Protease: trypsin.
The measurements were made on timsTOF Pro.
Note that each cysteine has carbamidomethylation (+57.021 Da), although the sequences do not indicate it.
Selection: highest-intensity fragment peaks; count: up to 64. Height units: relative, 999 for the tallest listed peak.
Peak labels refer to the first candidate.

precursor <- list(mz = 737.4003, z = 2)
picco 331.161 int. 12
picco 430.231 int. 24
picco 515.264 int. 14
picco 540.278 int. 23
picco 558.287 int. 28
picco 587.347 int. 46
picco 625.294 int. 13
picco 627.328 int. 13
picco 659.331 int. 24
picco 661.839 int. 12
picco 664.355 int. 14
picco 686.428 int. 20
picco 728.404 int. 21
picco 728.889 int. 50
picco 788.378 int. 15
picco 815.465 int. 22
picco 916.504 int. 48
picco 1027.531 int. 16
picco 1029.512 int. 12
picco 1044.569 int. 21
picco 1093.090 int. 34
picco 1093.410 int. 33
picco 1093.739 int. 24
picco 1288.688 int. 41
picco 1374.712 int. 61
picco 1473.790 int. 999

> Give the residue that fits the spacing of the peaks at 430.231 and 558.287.
Measured gap 128.056 versus residue mass 128.059: a match to glutamine (Q).

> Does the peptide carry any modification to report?
No modifications to list.

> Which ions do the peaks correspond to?
y6 (587.347), y7 (686.428), y8 (815.465), y9 (916.504), y10 (1044.569), y13 (1374.712), b4 (430.231), b5 (558.287), b6 (659.331), b7 (788.378), b10 (1029.512), b10²⁺ (515.264), b13²⁺ (664.355), y10-NH3 (1027.531), b5-H2O (540.278), p-H2O²⁺ (728.404), p-NH3²⁺ (728.889), p (1473.790), int SDK (331.161)

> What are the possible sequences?
VSDKQTEVAAANIK
Certainty: 99%